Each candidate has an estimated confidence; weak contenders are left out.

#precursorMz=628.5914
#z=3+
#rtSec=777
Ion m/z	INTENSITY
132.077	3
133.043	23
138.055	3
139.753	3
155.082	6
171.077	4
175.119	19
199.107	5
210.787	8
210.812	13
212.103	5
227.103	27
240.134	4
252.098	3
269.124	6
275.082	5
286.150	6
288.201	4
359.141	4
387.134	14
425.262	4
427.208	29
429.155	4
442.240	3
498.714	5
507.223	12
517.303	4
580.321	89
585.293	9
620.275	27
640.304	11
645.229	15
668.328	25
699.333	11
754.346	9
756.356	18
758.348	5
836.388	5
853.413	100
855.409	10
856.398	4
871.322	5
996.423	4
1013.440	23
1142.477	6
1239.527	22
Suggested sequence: GPNC(cam)SEPEC(cam)PGNC(cam)HLR
Est. probability: 99%
Mods: carbamidomethylation on C4, carbamidomethylation on C9 and carbamidomethylation on C13; Theoretical neutral mass: 1882.7509 Da; Precursor error: +0.8 ppm; Bonds covered: 13 of 15; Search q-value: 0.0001; Source protein: Tenascin (TNC, P24821); Protein positions: 182-197; Organism: Homo sapiens; Measured neutral mass: 1882.752 Da; Residues the ladder does not order: G1-P2, S5-E6
Annotated peaks: y7 853.413; y7++ 427.208; int. EP 227.103; y10++ 620.275; immonium C(cam) 133.043; y8 1013.440; y10 1239.527; y1 175.119; y6 756.356; b6 645.229; int. PEC(cam) 387.134; y8++ 507.223; y5 699.333; y4 585.293; y9 1142.477; b2 155.082; b3 269.124; int. PN 212.103; y8-NH3++ 498.714; y7-NH3 836.388; b8 871.322; int. EP-CO 199.107; int. NC(cam) 275.082; b4 429.155; y8-NH3 996.423; y3 425.262; y2 288.201; b3-NH3 252.098

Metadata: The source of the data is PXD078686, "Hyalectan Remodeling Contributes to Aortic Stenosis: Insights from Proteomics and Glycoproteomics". The origin of the sample is Homo sapiens. Sample details: material: aortic valve leaflet; extract: 4 M guanidine hydrochloride extract (core matrisome), deglycosylated. Protein digestion was performed with trypsin. Fragmentation: HCD; instrument: Q Exactive HF.